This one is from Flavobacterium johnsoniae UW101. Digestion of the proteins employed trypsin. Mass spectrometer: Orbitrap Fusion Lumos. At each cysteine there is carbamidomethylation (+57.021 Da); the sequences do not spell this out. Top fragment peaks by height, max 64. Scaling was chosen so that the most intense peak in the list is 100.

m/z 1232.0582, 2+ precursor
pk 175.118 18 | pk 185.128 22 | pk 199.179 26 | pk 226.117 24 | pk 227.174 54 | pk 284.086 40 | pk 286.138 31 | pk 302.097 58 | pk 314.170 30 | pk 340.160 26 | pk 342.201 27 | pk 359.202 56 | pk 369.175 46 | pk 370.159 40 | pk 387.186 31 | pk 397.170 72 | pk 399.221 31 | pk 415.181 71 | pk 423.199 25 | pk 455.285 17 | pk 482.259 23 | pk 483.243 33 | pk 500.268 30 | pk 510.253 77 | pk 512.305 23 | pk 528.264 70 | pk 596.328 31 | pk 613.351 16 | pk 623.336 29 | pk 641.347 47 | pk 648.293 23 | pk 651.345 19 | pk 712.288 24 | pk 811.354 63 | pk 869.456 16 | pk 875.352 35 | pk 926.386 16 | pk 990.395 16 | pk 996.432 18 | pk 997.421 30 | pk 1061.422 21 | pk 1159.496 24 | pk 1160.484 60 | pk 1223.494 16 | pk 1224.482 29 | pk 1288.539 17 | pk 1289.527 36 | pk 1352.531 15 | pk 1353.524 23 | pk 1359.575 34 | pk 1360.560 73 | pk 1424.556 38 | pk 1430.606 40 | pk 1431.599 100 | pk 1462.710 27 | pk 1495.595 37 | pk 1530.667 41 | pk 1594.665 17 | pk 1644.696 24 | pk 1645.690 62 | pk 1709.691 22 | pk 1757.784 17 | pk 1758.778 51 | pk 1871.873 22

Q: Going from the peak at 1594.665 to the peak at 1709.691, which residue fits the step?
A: Between the peaks lies a gap of 115.026, matching aspartate (D), for which the residue mass is 115.027.

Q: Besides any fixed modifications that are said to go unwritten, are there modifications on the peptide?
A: Yes. Modification(s): deamidation on N15 and oxidation on M20.

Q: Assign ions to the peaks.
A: 175.118 (y1) | 423.199 (y3) | 712.288 (y6) | 875.352 (y7) | 1061.422 (y9) | 1224.482 (y10) | 1353.524 (y11) | 1424.556 (y12) | 1495.595 (y13) | 1594.665 (y14) | 1709.691 (y15) | 302.097 (b3) | 415.181 (b4) | 528.264 (b5) | 641.347 (b6) | 869.456 (b8) | 359.202 (y3-CH4SO) | 648.293 (y6-CH4SO) | 811.354 (y7-CH4SO) | 926.386 (y8-CH4SO) | 997.421 (y9-CH4SO) | 1160.484 (y10-CH4SO) | 1289.527 (y11-CH4SO) | 1360.560 (y12-CH4SO) | 1431.599 (y13-CH4SO) | 1530.667 (y14-CH4SO) | 1645.690 (y15-CH4SO) | 1758.778 (y16-CH4SO) | 284.086 (b3-H2O) | 397.170 (b4-H2O) | 510.253 (b5-H2O) | 623.336 (b6-H2O) | 387.186 (a4) | 500.268 (a5) | 613.351 (a6) | 286.138 (internal GDL) | 342.201 (internal DLL) | 399.221 (internal GDLL) | 455.285 (internal DLLL)

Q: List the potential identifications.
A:
* EGDLLLLDVAAEYAN[Deamidated]YSSDM[Oxidation]TR, high